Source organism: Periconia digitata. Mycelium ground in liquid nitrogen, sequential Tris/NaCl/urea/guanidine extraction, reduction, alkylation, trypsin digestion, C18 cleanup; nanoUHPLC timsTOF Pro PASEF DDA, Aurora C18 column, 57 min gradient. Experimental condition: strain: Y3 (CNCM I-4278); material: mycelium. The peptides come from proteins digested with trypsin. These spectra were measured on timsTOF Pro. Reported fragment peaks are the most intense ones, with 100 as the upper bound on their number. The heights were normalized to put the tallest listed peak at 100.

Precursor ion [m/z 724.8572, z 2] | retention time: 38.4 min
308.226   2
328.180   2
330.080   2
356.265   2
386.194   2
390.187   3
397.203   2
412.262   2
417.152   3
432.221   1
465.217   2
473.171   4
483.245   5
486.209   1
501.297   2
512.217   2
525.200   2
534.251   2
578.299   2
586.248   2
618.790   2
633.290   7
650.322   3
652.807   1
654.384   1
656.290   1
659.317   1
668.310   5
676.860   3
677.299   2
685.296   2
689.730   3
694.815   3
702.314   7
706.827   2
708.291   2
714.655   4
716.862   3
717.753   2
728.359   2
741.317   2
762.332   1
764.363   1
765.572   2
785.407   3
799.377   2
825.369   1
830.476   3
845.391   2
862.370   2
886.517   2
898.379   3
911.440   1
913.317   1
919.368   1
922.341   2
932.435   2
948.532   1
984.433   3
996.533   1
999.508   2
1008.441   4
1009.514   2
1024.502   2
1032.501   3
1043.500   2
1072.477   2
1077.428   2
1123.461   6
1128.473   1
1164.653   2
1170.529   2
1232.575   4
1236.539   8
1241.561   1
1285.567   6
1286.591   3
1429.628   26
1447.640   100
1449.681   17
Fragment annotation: 308.226 (b3-H2O), 618.790 (y10^2), 650.322 (y5), 659.317 (y11-H2O^2), 668.310 (y11^2), 764.363 (y6), 799.377 (b7), 862.370 (y7-NH3), 1008.441 (y8), 1123.461 (y9), 1236.539 (y10)
Top candidate: LVLDEDNLFHSF (more likely than not)
Precursor neutral mass: 1447.700 Da